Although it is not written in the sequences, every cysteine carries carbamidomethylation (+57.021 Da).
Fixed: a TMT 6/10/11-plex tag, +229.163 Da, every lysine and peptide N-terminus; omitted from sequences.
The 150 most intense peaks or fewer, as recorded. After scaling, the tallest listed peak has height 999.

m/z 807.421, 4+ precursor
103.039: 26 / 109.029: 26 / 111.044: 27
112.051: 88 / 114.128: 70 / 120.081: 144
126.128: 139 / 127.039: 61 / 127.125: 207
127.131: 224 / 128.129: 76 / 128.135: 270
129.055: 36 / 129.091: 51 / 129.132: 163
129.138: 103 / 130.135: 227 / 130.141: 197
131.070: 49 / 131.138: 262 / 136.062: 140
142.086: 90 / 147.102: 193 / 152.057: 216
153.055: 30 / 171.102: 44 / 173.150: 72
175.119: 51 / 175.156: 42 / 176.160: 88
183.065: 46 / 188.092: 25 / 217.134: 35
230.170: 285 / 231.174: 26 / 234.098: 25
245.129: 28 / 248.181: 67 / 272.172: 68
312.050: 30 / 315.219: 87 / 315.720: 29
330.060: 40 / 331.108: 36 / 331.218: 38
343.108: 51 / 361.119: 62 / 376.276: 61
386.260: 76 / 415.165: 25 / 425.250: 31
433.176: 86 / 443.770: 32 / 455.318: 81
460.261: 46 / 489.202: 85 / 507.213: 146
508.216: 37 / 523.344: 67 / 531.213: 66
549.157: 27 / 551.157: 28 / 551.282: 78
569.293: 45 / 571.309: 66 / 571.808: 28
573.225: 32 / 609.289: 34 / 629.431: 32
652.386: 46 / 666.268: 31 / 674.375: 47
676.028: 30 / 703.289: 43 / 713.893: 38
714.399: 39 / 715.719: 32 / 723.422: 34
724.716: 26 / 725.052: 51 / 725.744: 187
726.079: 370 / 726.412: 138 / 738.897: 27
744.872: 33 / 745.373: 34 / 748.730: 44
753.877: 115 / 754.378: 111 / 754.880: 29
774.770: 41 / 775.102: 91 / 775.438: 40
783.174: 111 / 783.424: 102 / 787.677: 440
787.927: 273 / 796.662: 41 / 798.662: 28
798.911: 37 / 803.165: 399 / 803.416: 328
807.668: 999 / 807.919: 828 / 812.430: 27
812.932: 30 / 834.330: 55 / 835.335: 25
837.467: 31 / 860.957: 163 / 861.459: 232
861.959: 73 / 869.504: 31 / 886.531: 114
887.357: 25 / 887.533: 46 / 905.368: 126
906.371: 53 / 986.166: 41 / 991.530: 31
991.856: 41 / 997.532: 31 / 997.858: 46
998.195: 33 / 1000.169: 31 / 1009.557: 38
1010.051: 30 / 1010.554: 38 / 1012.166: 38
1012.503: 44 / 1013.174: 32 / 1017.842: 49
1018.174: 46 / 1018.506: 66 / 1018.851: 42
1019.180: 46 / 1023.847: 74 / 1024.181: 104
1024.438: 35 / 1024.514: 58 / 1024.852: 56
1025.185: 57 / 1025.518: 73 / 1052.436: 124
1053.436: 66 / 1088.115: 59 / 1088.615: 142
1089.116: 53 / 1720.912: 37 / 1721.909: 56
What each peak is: 175.12 y1 +R, 272.17 y2 +P, 629.43 y3 +K, 315.22 y3 2+, 886.53 y6 +GAE, 443.77 y6 2+, 674.38 y11 2+, 738.90 y12 2+ +E, 812.43 y13 2+ +F, 1720.91 y14 +P, 860.96 y14 2+, 1088.12 y16 2+ +PK, 725.74 y16 3+, 774.77 y17 3+ +F, 331.22 b1 +T, 460.26 b2 +E, 703.29 b3 +Y[+79.9663], 834.33 b4 +M, 905.37 b5 +A, 1052.44 b6 +F, 753.88 b8 2+ +PK, 869.50 y6-NH3, 887.36 b5-H2O, 744.87 b8-H2O 2+, 1024.44 a6, 803.17 prec-NH3 4+, 120.08 immonium F, 230.17 cleaved tag, 126.13 tag reporter, 127.13 tag reporter, 127.13 tag reporter, 128.13 tag reporter, 128.14 tag reporter, 129.13 tag reporter, 129.14 tag reporter, 130.14 tag reporter, 130.14 tag reporter, 131.14 tag reporter, 231.17 cleaved tag M+1, 315.72 y3 2+ M+1, 726.08 y16 3+ M+1, 726.41 y16 3+ M+2, 745.37 b8-H2O 2+ M+1, 754.38 b8 2+ M+1, 754.88 b8 2+ M+2, 775.10 y17 3+ M+1, 775.44 y17 3+ M+2, 803.42 prec-NH3 4+ M+1, 812.93 y13 2+ M+1, 835.34 b4 M+1, 861.46 y14 2+ M+1, 861.96 y14 2+ M+2, 887.53 y6 M+1, 906.37 b5 M+1, 1053.44 b6 M+1, 1088.62 y16 2+ M+1, 1089.12 y16 2+ M+2, 1721.91 y14 M+1
Best hit: TEY[+79.9663]MAFPKPFESSSSIGAEKPR
Certainty: confident
Modifications: phosphorylation on Y3 | Chemical formula: C134[13C]12H228N30[15N]3O44PS | Theoretical neutral mass: 3225.6390 Da | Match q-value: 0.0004 | Protein match: Pericentriolar material 1 protein (PCM1, Q15154) | Protein positions: 1174-1195 | Organism: Homo sapiens

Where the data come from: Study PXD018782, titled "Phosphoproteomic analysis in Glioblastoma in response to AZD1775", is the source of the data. Biological source: Homo sapiens. Conditions of this sample: strain: patient-derived xenograft line GBM22; material: glioblastoma xenograft tumour tissue; health: glioblastoma; method: TMT10plex labelling. The digestion used trypsin. Precursors were fragmented using HCD.